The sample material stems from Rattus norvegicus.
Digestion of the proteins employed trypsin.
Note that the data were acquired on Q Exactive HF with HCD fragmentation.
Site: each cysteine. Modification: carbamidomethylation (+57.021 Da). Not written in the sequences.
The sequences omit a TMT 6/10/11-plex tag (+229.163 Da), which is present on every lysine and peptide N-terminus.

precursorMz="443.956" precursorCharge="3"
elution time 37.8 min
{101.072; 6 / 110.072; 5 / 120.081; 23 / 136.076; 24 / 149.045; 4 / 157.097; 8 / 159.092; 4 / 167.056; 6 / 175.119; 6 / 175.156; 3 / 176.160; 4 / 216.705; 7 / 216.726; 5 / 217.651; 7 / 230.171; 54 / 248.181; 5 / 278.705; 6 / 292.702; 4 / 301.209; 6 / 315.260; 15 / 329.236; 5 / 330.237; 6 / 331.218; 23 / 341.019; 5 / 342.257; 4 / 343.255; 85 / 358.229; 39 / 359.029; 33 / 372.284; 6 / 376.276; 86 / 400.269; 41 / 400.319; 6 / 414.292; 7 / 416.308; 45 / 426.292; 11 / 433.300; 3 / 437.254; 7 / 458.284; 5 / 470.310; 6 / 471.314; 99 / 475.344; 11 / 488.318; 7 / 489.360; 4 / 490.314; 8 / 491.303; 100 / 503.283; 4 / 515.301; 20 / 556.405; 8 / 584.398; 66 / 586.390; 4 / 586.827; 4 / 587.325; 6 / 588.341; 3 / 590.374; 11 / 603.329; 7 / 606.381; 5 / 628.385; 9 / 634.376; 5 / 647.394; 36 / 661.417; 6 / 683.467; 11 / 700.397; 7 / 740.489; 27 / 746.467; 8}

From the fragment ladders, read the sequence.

The 3+ precursor ion, m/z 443.956, has neutral mass 1328.846 Da.

y series (read from the C-terminus; start 19.018, water plus a proton):
y1 376.276: +357.258 = K(+229.16)
y2 491.303: +115.027 = tentatively D
y3 590.374: +99.071 = V
y4 647.394: +57.020 = G
y5 746.467: +99.073 = V
Delta mass, final y ion to intact peptide (MH+): 583.39 = a gap, left open

Reading the b ions from the N-terminus, with a proton (1.007) as the start:
b1 358.229: +357.222 = Q with the terminal +229.16
b2 471.314: +113.085 = L/I
b3 584.398: +113.084 = L/I
b4 683.467: +99.069 = V
b5 740.489: +57.022 = G
Interval from the last b ion to the full peptide (MH+ less H2O): 571.35 = a gap, left open

Together the steps give QLLVGV<115.027>K, with each open stretch written as its mass. Leu and Ile weigh the same, so both are written L.

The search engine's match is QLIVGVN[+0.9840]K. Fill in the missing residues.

115.027 Da is N[+0.9840], whose residues add up to 115.027.
Total: 1328.843 Da calculated, 1328.846 Da from the precursor.

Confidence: 98%
Fragment assignments: 491.303 is y2, 471.314 is b2, 376.276 is y1, 584.398 is b3, 230.171 is tag ion, 358.229 is b1, 647.394 is y4, 740.489 is b5, 683.467 is b4, 590.374 is y3, 157.097 is int VG, 746.467 is y5, 556.405 is a3, 101.072 is Q immonium, 330.237 is a1